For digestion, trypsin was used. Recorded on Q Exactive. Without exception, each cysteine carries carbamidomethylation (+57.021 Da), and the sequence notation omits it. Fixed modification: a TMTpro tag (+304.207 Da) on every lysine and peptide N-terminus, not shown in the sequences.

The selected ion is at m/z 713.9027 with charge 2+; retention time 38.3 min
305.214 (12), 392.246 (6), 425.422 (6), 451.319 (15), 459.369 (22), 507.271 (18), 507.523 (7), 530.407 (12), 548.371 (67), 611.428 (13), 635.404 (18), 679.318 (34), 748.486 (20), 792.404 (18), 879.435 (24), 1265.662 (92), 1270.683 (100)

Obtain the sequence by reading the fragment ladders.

At charge 2+, a precursor m/z of 713.9027 gives a neutral mass of 1425.791 Da.

Stepping through the y ions from the C-terminus, beginning from water plus a proton (19.018):
y1 451.319: +432.301 = K(+304.21)
y2 548.371: +97.052 = P
y3 635.404: +87.033 = S
y4 748.486: +113.082 = L/I
The last y ion falls 678.31 short of MH+, which corresponds to unidentified residues

b ladder, read from the N-terminal end, beginning with a proton (1.007):
b1 392.246: +391.239 = S with the terminal +304.21
b2 507.271: +115.025 = a gap consistent with D
b4 679.318: +172.047 = a gap, perhaps D + G
b5 792.404: +113.086 = L/I
b6 879.435: +87.031 = S
Remaining mass between the last b ion and MH+ - H2O: 529.35 = a gap, perhaps K(+304.21) + P

Result: S(115.025 Da)(172.047 Da)LSPK, incomplete where a mass is shown. Read L as L or I.

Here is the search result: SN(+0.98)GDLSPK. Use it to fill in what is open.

The gap of 115.025 is N(+0.98), calculated 115.027.
The gap of 172.047 is GD, calculated 172.048.
Its calculated mass is 1425.796 Da, and the precursor gives 1425.791.

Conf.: 99%
Peak identities:
- 305.214: cleaved tag
- 392.246: b1
- 451.319: y1
- 507.271: b2
- 548.371: y2
- 635.404: y3
- 679.318: b4
- 748.486: y4
- 792.404: b5
- 879.435: b6